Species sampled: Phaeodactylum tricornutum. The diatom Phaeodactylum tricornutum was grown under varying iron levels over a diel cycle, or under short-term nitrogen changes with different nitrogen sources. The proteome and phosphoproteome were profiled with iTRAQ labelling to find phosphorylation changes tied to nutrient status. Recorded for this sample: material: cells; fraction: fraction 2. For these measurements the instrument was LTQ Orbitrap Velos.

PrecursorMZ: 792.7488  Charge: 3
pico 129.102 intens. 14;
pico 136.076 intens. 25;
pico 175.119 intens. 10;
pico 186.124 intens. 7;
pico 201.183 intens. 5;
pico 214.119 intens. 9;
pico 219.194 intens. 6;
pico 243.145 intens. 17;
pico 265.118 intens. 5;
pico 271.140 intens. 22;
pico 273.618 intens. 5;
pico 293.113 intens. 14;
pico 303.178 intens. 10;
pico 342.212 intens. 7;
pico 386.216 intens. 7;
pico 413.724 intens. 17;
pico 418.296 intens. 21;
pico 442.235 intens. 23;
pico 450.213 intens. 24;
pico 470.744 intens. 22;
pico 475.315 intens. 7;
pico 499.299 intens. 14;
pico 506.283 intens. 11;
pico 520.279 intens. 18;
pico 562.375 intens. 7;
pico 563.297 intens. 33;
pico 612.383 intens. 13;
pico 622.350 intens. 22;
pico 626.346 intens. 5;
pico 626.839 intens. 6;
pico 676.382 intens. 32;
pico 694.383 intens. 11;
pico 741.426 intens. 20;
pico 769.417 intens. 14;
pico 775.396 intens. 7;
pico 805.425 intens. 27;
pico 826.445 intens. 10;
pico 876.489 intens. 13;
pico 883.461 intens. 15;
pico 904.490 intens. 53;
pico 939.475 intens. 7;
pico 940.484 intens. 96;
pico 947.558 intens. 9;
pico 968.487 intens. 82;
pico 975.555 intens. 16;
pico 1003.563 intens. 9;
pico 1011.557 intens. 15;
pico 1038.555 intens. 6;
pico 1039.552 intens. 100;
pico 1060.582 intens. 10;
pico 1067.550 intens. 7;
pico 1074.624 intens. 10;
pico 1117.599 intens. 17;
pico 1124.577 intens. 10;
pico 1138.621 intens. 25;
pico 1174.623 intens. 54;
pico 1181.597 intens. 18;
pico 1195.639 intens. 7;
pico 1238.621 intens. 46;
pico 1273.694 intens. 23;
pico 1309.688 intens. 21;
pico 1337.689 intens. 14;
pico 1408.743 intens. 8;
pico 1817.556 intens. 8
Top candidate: (+304.21)-IGM(+15.99)FGGGVVGGGVYEILM(+15.99)QR
Confidence in the match: almost certain, 99%
Modified residues: an iTRAQ 8-plex tag on the N-terminus, oxidation on M3 and oxidation on M18 | Elemental formula: C98[13C]7H170N27[15N]O30S2 | Calculated monoisotopic mass: 2375.2284 Da | Explained intensity: 82% | Measured neutral mass: 2375.225 Da | Stretches of unproven order: none
Interpreted peaks:
* 136.076 = Y immonium
* 175.119 = y1
* 214.119 = GGV internal
* 265.118 = YE-28 internal
* 271.140 = GGGV internal
* 293.113 = YE internal
* 303.178 = y2
* 386.216 = y3-64
* 418.296 = b1
* 450.213 = y3
* 475.315 = b2
* 499.299 = y4-64
* 563.297 = y4
* 612.383 = y5-64
* 622.350 = b3
* 676.382 = y5
* 741.426 = a4
* 769.417 = b4
* 805.425 = y6
* 826.445 = b5
* 876.489 = b7-64
* 883.461 = b6
* 904.490 = y7-64
* 940.484 = b7
* 968.487 = y7
* 975.555 = b8-64
* 1003.563 = y8-64
* 1011.557 = a8
* 1039.552 = b8
* 1060.582 = y9-64
* 1067.550 = y8
* 1074.624 = b9-64
* 1117.599 = y10-64
* 1124.577 = y9
* 1138.621 = b9
* 1174.623 = y11-64
* 1181.597 = y10
* 1195.639 = b10
* 1238.621 = y11
* 1273.694 = y12-64
* 1309.688 = b12
* 1337.689 = y12
* 1408.743 = b13